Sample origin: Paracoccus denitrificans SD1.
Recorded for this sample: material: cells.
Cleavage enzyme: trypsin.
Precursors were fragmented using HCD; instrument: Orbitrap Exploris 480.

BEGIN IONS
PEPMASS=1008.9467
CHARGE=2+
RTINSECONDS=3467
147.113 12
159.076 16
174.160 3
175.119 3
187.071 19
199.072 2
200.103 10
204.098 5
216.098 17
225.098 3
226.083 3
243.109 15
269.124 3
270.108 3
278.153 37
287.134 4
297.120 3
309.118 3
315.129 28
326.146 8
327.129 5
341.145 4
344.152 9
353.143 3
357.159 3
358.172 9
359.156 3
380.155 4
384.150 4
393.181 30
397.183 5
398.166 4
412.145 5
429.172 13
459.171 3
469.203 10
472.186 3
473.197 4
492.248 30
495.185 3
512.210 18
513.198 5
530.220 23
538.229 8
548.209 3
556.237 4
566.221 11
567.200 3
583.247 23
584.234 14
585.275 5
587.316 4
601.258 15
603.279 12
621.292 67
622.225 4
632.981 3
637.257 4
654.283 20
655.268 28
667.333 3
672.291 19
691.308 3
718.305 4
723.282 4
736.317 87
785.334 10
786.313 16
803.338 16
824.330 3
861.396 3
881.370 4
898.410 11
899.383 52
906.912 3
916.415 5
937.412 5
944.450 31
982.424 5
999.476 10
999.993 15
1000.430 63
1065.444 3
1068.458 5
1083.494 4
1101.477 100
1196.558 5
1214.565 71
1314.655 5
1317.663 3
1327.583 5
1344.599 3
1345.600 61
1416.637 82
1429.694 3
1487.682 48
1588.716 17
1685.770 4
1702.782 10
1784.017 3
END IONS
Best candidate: DAQNTAAMLTTYN(deam)EVDMK (very high, 99%)
Mods: deamidation on N13 | Molecular formula: C83H133N21O33S2 | Calculated monoisotopic mass: 2015.8816 Da | Mass error: -1.4 ppm | Protein match: Dihydrolipoyllysine-residue succinyltransferase component of 2-oxoglutarate dehydrogenase complex (Pden_0554, A1AZH2) | Protein positions: 299-316 | Neutral mass: 2015.879 Da | Order not shown by the fragments: D1-A2
Peaks accounted for: y1 (147.113); a2 (159.076); b2 (187.071); int(AQ) (200.103); int(NT) (216.098); int(QN) (243.109); y2 (278.153); a3 (287.134); b3-H2O (297.120); b3 (315.129); int(NTAA) (358.172); y3 (393.181); b4-NH3 (412.145); b4 (429.172); int(N(deam)EVD) (459.171); y4 (492.248); b5-H2O (512.210); b5-NH3 (513.198); b5 (530.220); b6-H2O (583.247); b6-NH3 (584.234); b6 (601.258); y5-H2O (603.279); y5 (621.292); b7-H2O (654.283); b7-NH3 (655.268); b7 (672.291); y6-H2O (718.305); y6 (736.317); b8-NH3 (786.313); b8 (803.338); y7-H2O (881.370); b9-H2O (898.410); y7 (899.383); y16-H2O 2+ (906.912); b9 (916.415); y8-H2O (982.424); y8 (1000.430); y9 (1101.477); y10-H2O (1196.558); y10 (1214.565); y11-H2O (1327.583); y11 (1345.600); y12 (1416.637); y13 (1487.682); y14 (1588.716)